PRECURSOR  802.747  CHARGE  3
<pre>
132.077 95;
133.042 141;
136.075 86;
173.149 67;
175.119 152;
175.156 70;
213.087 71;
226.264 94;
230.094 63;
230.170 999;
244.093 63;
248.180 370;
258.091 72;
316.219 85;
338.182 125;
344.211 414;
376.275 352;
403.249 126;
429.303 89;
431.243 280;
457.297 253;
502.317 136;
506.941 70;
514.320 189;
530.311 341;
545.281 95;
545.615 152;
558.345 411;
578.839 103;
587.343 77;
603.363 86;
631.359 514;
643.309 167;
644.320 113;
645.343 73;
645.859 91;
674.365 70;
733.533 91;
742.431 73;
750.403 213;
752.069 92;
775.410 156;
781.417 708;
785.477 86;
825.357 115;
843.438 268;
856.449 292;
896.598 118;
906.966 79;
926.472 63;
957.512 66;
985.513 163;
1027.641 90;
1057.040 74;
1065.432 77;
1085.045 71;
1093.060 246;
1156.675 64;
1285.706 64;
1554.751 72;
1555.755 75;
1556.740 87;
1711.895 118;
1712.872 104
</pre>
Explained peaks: cleaved tag (230.170) | prec-CH4SO+++ (781.417) | b4 (631.359) | b1 (344.211) | y1 (376.275) | b3 (530.311) | b2 (431.243) | b6 (843.438) | y4++ (514.320) | a3 (502.317) | a2 (403.249) | y3 (896.598) | y5++ (578.839) | y2 (733.533) | y4 (1027.641) | a4 (603.363) | immonium Y (136.075) | a1 (316.219) | y6 (1285.706) | y5 (1156.675)
Ranking:
- [+229.1629]-NSVTPDMM[+15.9949]EEMYK[+229.1629]K[+229.1629]: 0.50
- [+229.1629]-NSVTPDM[+15.9949]MEEMYK[+229.1629]K[+229.1629]: 0.45
From protein: Large ribosomal subunit protein uL18 (RPL5, P46777)
Protein positions: 229-242
Measured neutral mass: 2405.219 Da

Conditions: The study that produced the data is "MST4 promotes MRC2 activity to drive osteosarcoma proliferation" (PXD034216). The sample analysed here came from Homo sapiens. Sample details: strain: SaOS-2; material: osteosarcoma cells; tmt mix: MST4 overexpression and empty vector control, three replicates each. Digestion of the proteins employed trypsin. Spectra were recorded on Orbitrap Fusion using HCD fragmentation.